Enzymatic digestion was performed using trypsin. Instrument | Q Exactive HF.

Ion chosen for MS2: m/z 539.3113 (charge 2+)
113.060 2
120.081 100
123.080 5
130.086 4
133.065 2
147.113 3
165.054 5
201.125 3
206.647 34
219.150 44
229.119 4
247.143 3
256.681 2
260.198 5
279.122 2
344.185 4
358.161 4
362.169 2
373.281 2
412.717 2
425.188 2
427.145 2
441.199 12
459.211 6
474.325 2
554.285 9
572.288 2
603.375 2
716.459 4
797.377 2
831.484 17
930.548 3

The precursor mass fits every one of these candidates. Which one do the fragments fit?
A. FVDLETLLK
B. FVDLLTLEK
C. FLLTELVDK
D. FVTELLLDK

Answer A: FVDLETLLK.

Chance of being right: 0.99
Fragment assignments:
Imm-F: 120.081
a2: 219.150
y7: 831.484
internal DLET: 459.211
y2: 260.198
internal DL: 229.119
y6: 716.459
internal DLE: 358.161
y1-NH3: 130.086
internal LET: 344.185
y1: 147.113
b2: 247.143
internal DL-CO: 201.125
y8: 930.548
y4: 474.325
y3: 373.281
y5: 603.375
b3: 362.169